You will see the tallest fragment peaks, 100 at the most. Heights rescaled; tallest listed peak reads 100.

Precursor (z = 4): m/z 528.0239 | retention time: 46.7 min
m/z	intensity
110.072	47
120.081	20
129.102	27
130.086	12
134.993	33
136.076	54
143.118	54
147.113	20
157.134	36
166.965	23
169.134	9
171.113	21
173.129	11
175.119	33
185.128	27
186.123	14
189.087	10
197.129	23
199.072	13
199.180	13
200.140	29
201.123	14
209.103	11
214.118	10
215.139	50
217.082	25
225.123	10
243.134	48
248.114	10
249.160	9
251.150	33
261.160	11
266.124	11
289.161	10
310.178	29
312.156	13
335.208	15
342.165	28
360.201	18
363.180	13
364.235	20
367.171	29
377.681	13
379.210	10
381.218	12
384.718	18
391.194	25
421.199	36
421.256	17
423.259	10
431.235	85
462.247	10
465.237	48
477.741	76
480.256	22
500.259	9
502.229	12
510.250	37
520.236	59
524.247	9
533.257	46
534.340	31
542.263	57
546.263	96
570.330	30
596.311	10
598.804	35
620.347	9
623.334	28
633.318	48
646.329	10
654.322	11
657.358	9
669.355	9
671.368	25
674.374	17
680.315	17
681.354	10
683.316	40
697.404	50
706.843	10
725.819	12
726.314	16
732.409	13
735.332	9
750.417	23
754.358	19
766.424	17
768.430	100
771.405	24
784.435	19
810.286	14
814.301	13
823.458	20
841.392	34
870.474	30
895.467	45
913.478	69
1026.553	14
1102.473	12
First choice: GLIHLYSELELSAHN[Deamidated]AANR
Estimated probability: 0.99
Modifications: deamidation on N15
Monoisotopic mass: 2108.0651 Da
Share of listed intensity explained: 52%
Bonds covered: 16 of 18
Source protein: Amyloid beta precursor protein binding family B member 1 (APBB1, O00213)
Position in protein: 112-130
Fragment annotation:
m/z 175.119: y1
m/z 289.161: y2
m/z 360.201: y3
m/z 431.235: y4
m/z 546.263: y5
m/z 683.316: y6
m/z 342.165: y6(2+)
m/z 754.358: y7
m/z 377.681: y7(2+)
m/z 841.392: y8
m/z 421.199: y8(2+)
m/z 477.741: y9(2+)
m/z 542.263: y10(2+)
m/z 598.804: y11(2+)
m/z 706.843: y13(2+)
m/z 171.113: b2
m/z 421.256: b4
m/z 534.340: b5
m/z 697.404: b6
m/z 784.435: b7
m/z 913.478: b8
m/z 1026.553: b9
m/z 533.257: y10-H2O(2+)
m/z 654.322: y12-H2O(2+)
m/z 766.424: b7-H2O
m/z 895.467: b8-H2O
m/z 669.355: b12-H2O(2+)
m/z 143.118: a2
m/z 173.129: internal LS-CO
m/z 189.087: internal SE-CO
m/z 199.072: internal SE-H2O
m/z 201.123: internal LS
m/z 209.103: internal AH
m/z 215.139: internal EL-CO
m/z 217.082: internal SE
m/z 225.123: internal EL-H2O
m/z 243.134: internal EL
m/z 251.150: internal IH
m/z 364.235: internal LIH
m/z 110.072: immonium H
m/z 136.076: immonium Y

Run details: The sample originates from Homo sapiens. Digest: trypsin. Fragmentation method: HCD.